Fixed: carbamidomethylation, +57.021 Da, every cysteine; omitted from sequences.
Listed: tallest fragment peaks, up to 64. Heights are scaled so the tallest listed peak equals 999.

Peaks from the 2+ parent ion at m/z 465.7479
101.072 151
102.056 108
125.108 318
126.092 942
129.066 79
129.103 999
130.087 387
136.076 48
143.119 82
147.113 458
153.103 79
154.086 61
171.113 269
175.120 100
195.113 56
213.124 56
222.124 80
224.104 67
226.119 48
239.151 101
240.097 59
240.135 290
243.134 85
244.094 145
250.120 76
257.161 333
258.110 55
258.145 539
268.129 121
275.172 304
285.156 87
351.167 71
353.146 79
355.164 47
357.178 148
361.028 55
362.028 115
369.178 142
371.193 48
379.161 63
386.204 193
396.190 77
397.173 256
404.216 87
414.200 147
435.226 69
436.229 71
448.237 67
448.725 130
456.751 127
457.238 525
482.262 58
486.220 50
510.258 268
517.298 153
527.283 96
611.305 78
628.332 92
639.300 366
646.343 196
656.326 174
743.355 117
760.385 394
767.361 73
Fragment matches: 147.113 y1+ +K, 275.172 y2+ +Q, 404.216 y3+ +E, 517.298 y4+ +L, 646.343 y5+ +E, 760.385 y6+ +N, 171.113 b1+ +[Acetyl]-K, 285.156 b2+ +N, 414.200 b3+ +E, 527.283 b4+ +L, 656.326 b5+ +E, 129.103 y1-H2O+, 130.087 y1-NH3+, 258.145 y2-NH3+, 628.332 y5-H2O+, 743.355 y6-NH3+, 268.129 b2-NH3+, 396.190 b3-H2O+, 397.173 b3-NH3+, 510.258 b4-NH3+, 639.300 b5-NH3+, 767.361 b6-NH3+, 143.119 a1+, 257.161 a2+, 386.204 a3+, 457.238 precursor-NH3++, 240.097 int(EQ-H2O), 243.134 int(EL), 244.094 int(NE), 258.110 int(EQ), 357.178 int(NEL), 371.193 int(LEQ), 486.220 int(NELE), 101.072 immonium Q, 102.056 immonium E
Peptide matches:
  [Acetyl]-KNELEQK: 0.90
PTMs: acetylation on the N-terminus
Chemical formula: C39H67N11O15
Error: -0.6 ppm
Source protein: 26S proteasome non-ATPase regulatory subunit 14 (PSMD14, O00487)
Residues: 209-215
Protein's organism: Homo sapiens
Neutral mass: 929.481 Da
Order not fixed by the main ion series: none

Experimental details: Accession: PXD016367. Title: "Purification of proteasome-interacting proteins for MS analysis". The biological material was derived from Homo sapiens. The study screens for proteins that interact with the proteasome in human HCT116 cells. Cells with an endogenous PSMD6-EGFP-3xFLAG knock-in and untagged wild-type cells were formaldehyde cross-linked, and proteasome complexes were affinity-purified with anti-FLAG beads for LC-MS/MS, with wild type as the background control. Recorded for this sample: strain: HCT116; material: cells; genotype: PSMD6-EGFP-3xFLAG knock-in (homozygous); treatment: formaldehyde cross-linking 0.2%; extract: anti-FLAG pull-down, FLAG peptide elution. For digestion, trypsin was used. MS instrument: Q Exactive | fragmentation: HCD.